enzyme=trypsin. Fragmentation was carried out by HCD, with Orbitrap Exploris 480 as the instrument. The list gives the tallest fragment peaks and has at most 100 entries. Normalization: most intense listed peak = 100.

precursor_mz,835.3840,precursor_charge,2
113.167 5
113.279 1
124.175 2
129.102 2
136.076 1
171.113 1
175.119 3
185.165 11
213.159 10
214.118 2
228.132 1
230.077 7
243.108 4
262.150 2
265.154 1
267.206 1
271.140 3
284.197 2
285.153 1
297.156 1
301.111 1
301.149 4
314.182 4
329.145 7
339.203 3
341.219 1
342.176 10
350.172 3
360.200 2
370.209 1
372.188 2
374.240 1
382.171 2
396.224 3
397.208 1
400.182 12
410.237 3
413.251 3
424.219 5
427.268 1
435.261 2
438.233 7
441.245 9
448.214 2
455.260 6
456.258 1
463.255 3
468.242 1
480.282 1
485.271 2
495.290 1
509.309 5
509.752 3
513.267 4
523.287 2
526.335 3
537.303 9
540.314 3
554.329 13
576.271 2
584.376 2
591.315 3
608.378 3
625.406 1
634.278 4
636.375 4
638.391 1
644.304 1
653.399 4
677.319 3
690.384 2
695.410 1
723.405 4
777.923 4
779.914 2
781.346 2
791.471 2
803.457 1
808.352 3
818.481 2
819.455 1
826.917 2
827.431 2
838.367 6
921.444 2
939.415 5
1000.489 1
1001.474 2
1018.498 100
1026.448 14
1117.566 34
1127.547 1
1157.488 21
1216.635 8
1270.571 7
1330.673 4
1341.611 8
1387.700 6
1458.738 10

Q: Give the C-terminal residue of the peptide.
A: That is arginine (R).

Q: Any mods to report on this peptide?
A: None.

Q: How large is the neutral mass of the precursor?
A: The neutral mass is 1668.753 Da, from (m/z − 1.00728) × 2.

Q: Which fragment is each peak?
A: 175.119 (y1) | 262.150 (y2) | 448.214 (y4) | 634.278 (y6) | 781.346 (y7) | 838.367 (y8) | 939.415 (y9) | 1026.448 (y10) | 1157.488 (y11) | 1270.571 (y12) | 1341.611 (y13) | 230.077 (b3) | 329.145 (b4) | 400.182 (b5) | 513.267 (b6) | 644.304 (b7) | 382.171 (b5-H2O) | 301.149 (a4) | 372.188 (a5) | 485.271 (a6) | 214.118 (int. GGV) | 228.132 (int. GVA) | 285.153 (int. GGVA)

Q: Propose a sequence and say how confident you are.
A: DGGVAIMSTGFGEGESR
Confidence: highly likely, 90%
Other candidates: none
Likely also present: IVAGNVVPLMTSEGQR, 2+, precursor 835.95. Ions: 213.159 (b2) | 284.197 (b3) | 341.219 (b4) | 360.200 (y3) | 455.260 (b5) | 554.329 (b6) | 576.271 (y5) | 653.399 (b7) | 677.319 (y6) | 921.444 (y8) | 1018.498 (y9) | 1117.566 (y10) | 1216.635 (y11) | 1330.673 (y12) | 1387.700 (y13) | 1458.738 (y14)